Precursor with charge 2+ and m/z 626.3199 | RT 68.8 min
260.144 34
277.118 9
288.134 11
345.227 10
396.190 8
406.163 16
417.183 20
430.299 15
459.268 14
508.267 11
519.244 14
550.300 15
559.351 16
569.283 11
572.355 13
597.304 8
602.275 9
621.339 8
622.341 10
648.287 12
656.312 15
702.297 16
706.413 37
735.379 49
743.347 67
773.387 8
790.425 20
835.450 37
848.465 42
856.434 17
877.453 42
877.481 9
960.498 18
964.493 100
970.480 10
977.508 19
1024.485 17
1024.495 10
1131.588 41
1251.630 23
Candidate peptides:
1. C[Propionamide]LEEFELLGK [99%]
Modifications: propionamide on C1
Precursor error: +2.9 ppm
Share of listed intensity explained: 33%
Bonds covered: 5 of 9
Measured neutral mass: 1250.625 Da
Fragment assignments: y4 at 430.299, y5 at 559.351, y6 at 706.413, y7 at 835.450, y8 at 964.493, b2 at 288.134, b3 at 417.183, a2 at 260.144, internal-LEEF at 519.244

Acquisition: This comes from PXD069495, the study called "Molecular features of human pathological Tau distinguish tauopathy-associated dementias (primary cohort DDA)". Sample species: Homo sapiens. Experimental condition: material: cerebral cortex; clinical group: chronic traumatic encephalopathy; extract: sarkosyl-insoluble fraction. Digestion enzyme: trypsin. MS/MS acquired on timsTOF Pro.